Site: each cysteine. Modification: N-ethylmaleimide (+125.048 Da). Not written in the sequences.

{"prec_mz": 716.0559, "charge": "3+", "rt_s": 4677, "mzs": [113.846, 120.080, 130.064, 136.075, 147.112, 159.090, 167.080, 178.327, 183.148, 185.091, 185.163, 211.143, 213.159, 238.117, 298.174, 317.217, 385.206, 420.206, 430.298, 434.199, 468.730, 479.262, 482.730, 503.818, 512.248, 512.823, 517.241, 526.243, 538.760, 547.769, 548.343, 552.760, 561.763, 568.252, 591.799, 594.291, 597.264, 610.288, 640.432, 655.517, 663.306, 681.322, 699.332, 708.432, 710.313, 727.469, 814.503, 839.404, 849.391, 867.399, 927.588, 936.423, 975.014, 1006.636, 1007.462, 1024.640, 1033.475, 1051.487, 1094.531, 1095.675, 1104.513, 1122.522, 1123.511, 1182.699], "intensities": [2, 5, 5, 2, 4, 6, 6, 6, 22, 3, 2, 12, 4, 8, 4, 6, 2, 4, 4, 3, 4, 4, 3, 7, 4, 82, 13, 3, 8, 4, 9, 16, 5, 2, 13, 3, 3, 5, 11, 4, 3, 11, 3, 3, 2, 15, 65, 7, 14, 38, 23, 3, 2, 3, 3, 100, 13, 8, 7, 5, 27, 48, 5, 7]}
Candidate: LVEHN(+0.98)SWPSAPLSSPIIGLK 98%
Theoretical neutral mass: 2145.1470 Da
Precursor mass error: -0.5 ppm
Explained intensity: 87%
Backbone bonds with an ion: 15 of 19
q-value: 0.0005
Residues the ladder does not order: L1-V2, E3-H4, P15-I16, G18-L19
Explained peaks: 147.112 [y1], 159.090 [Imm-W], 167.080 [internal-PS-H2O], 183.148 [internal-PL-CO], 185.091 [internal-PS], 185.163 [a2], 211.143 [internal-PL], 213.159 [b2], 298.174 [internal-PLS], 317.217 [y3], 385.206 [internal-PLSS], 430.298 [y4], 434.199 [b7++], 479.262 [b4], 482.730 [b8++], 503.818 [y10-H2O++], 512.823 [y10++], 517.241 [b9-H2O++], 526.243 [b9++], 548.343 [y11++], 552.760 [b10-H2O++], 561.763 [b10++], 594.291 [b5], 610.288 [b11++], 640.432 [y6], 663.306 [b6-H2O], 681.322 [b6], 727.469 [y7], 814.503 [y8], 839.404 [a7], 849.391 [b7-H2O], 867.399 [b7], 927.588 [y9], 1006.636 [y10-H2O], 1024.640 [y10], 1033.475 [b9-H2O], 1051.487 [b9], 1094.531 [a10], 1095.675 [y11], 1104.513 [b10-H2O], 1122.522 [b10], 1182.699 [y12]

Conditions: Species in the dataset: Yarrowia lipolytica and Rhodotorula toruloides. Conditions of this sample: strain: IFO0880; material: cells; method: label-free data-dependent acquisition, Orbitrap Fusion Lumos. Protease used: trypsin. Fragmentation | HCD.